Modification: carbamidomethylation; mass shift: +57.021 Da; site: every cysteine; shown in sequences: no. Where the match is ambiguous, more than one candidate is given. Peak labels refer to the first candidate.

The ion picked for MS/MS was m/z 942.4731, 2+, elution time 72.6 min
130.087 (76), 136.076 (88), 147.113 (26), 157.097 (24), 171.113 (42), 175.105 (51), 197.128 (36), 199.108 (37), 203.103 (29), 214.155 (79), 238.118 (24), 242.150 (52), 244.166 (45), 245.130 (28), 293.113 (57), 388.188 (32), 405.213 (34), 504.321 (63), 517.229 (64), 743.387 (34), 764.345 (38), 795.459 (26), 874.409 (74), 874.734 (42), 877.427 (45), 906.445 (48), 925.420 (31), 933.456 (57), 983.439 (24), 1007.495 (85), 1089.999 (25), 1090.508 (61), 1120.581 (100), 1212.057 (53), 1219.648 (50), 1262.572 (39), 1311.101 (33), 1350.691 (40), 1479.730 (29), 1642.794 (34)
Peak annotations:
1120.581,y9
136.076,imm Y
1007.495,y8
214.155,a2
130.087,y1-NH3
517.229,b4-NH3
293.113,int. YE
242.150,b2
1219.648,y10
906.445,y7
244.166,y2
1350.691,y11
743.387,y6
405.213,b3
1642.794,y13
388.188,b3-NH3
1479.730,y12
147.113,y1
Likeliest peptide: QLYEMVLTYSFHQPK
Probability correct: 99%
Precursor mass error: +1.5 ppm | Share of listed intensity explained: 52% | Backbone bonds with an ion: 10 of 14 | Protein: Tripeptidyl-peptidase 2 (Tpp2, Q64514) | Position in protein: 818-832 | Protein's organism: Mus musculus | Residues whose order the peaks leave open: Q1-L2, S10-Q13

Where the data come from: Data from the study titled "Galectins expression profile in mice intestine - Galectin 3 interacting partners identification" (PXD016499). Material from Mus musculus was analysed. The study asks whether glycolipid- and galectin-driven (GL-Lect) endocytosis operates in mouse intestinal enterocytes. Galectins in jejunum enterocyte lysates were enriched with lactose beads and identified by MS. His-tagged galectin-3 bound to jejunum (versus PBS alone) was pulled down with Ni-NTA to identify its binding partners. Conditions of this sample: strain: C57BL/6; material: jejunum enterocytes. Protease for the digest: trypsin. Fragmentation method: HCD.